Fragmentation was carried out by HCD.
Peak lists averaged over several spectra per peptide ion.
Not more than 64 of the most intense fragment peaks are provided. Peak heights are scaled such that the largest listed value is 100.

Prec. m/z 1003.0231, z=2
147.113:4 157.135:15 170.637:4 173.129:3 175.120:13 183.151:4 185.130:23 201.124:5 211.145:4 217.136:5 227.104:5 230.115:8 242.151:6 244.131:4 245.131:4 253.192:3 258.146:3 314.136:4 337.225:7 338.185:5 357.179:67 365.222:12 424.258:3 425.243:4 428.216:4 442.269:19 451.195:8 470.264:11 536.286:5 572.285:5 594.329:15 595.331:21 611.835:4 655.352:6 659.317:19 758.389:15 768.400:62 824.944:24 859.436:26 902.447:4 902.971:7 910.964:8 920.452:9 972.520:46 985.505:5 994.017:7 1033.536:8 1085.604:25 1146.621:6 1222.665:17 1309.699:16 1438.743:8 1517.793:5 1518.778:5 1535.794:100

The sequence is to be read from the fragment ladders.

In neutral form, the 2+ precursor at m/z 1003.0231 has a mass of 2004.032 Da.

For the y series, read from the C-terminus and start from water plus a proton (19.018):
y1 175.120: +156.102 = R
y2 338.185: +163.065 = Y
y4 572.285: +234.100 = possibly A + Y, or F + S, or H + P (order not shown)
y5 659.317: +87.032 = S
y6 758.389: +99.072 = V
y7 859.436: +101.047 = T
y8 972.520: +113.084 = L/I
y9 1085.604: +113.084 = L/I
y10 1222.665: +137.061 = H
y11 1309.699: +87.034 = S
y12 1438.743: +129.044 = E
y13 1535.794: +97.051 = P
Last y ion to whole peptide (MH+): 469.24 = a gap, not read here

b ions read from the N-terminal end; the starting point is a proton (1.007):
b2 185.130: +184.123 = possibly A + L/I (order not shown)
b3 242.151: +57.021 = G
b4 357.179: +115.028 = D
b5 470.264: +113.085 = L/I
b? 920.452: +450.188 = a gap, not read here
b? 1033.536: +113.084 = L/I
b? 1146.621: +113.085 = L/I

Combined: (184.123 Da)GDLPESHLLTVS(234.100 Da)YR. These steps give only the mass of each gap. L is written for L/I.

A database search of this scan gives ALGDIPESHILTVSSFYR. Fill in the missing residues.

Gap 184.123 -> AL (184.121)
Gap 234.100 -> SF (234.100)
Peptide mass: 2004.032 Da (calculated).

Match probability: 99%
Fragment matches: y1 = 175.12; y2 = 338.19; y4 = 572.29; y5 = 659.32; y6 = 758.39; y7 = 859.44; y8 = 972.52; y9 = 1085.60; y10 = 1222.67; y10 2+ = 611.84; y11 = 1309.70; y11 2+ = 655.35; y12 = 1438.74; y13 = 1535.79; y13 2+ = 768.40; y14 2+ = 824.94; y16 2+ = 910.96; b2 = 185.13; b3 = 242.15; b4 = 357.18; b5 = 470.26; b9 = 920.45; b10 = 1033.54; b11 = 1146.62; y13-H2O = 1517.79; y13-NH3 = 1518.78; b9-H2O = 902.45; a2 = 157.14; a5 = 442.27; precursor-H2O 2+ = 994.02; internal TV-CO = 173.13; internal IP-CO = 183.15; internal TV = 201.12; internal IP = 211.15; internal PE = 227.10; internal PES = 314.14; internal PESH = 451.20